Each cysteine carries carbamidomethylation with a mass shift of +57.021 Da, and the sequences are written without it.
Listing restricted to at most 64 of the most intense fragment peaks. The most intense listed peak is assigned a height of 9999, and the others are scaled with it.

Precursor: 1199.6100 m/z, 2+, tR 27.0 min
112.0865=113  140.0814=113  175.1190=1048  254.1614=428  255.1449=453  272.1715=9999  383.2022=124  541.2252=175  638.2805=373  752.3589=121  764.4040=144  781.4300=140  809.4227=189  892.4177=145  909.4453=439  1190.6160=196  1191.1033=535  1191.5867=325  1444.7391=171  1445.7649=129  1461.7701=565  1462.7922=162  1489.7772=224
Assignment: RPEAGGGALPQASPTVPPPGSSDPR (prob. 90%)
Monoisotopic mass: 2397.2037 Da; Precursor mass error: +0.7 ppm; Matched intensity: 86%; Neutral mass: 2397.205 Da; Residues the ladder does not order: R1-P2, A4-L9, P10-V16, P17-D23
Peak assignments:
* 112.0865 = imm. R-NH3
* 175.1190 = y1
* 254.1614 = b2
* 255.1449 = y2-NH3
* 272.1715 = y2
* 383.2022 = b3
* 541.2252 = int. PPGSSD
* 781.4300 = a9
* 809.4227 = b9
* 892.4177 = y9-NH3
* 909.4453 = y9
* 1191.1033 = p-NH3^2
* 1489.7772 = b16

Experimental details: Fragment ions were generated by HCD. Origin: chemical peptide synthesis.